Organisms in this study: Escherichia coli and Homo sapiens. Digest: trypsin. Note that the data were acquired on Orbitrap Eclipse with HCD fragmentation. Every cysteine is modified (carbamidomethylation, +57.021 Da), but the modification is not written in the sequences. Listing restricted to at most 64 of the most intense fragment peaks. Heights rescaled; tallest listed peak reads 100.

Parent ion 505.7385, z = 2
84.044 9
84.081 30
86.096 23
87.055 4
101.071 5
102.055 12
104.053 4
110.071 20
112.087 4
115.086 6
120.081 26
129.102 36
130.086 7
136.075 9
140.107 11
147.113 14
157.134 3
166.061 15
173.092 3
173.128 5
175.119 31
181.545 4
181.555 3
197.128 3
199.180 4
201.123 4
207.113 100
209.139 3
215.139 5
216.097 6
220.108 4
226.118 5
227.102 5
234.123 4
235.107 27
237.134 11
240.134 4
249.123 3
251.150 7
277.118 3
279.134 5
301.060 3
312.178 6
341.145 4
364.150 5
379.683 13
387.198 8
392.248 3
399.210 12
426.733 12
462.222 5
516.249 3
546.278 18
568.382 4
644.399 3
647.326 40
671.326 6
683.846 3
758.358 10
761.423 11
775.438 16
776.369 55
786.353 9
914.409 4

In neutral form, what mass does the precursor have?
The expression (m/z − 1.00728) × 2 evaluates to 1009.462 Da.

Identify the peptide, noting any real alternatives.
1) SFETFSHR | 99%

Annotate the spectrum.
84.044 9 Imm-E-H2O
84.081 30 n/a
86.096 23 n/a
87.055 4 n/a
101.071 5 n/a
102.055 12 Imm-E
104.053 4 n/a
110.071 20 Imm-H
112.087 4 Imm-R-NH3
115.086 6 n/a
120.081 26 Imm-F
129.102 36 n/a
130.086 7 n/a
136.075 9 n/a
140.107 11 n/a
147.113 14 n/a
157.134 3 n/a
166.061 15 n/a
173.092 3 n/a
173.128 5 n/a
175.119 31 y1
181.545 4 n/a
181.555 3 n/a
197.128 3 n/a
199.180 4 n/a
201.123 4 n/a
207.113 100 a2
209.139 3 n/a
215.139 5 n/a
216.097 6 n/a
220.108 4 n/a
226.118 5 n/a
227.102 5 n/a
234.123 4 n/a
235.107 27 b2
237.134 11 n/a
240.134 4 n/a
249.123 3 int(TF)
251.150 7 n/a
277.118 3 int(FE)
279.134 5 n/a
301.060 3 n/a
312.178 6 y2
341.145 4 n/a
364.150 5 b3
379.683 13 y6-H2O^2
387.198 8 n/a
392.248 3 n/a
399.210 12 y3
426.733 12 n/a
462.222 5 y7^2
516.249 3 n/a
546.278 18 y4
568.382 4 n/a
644.399 3 n/a
647.326 40 y5
671.326 6 n/a
683.846 3 n/a
758.358 10 y6-H2O
761.423 11 n/a
775.438 16 n/a
776.369 55 y6
786.353 9 n/a
914.409 4 n/a

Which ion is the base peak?
At m/z 207.113 the ion is a2, which denotes the first 2 residues (SF), charge 1+, minus CO.

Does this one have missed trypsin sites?
No missed cleavages.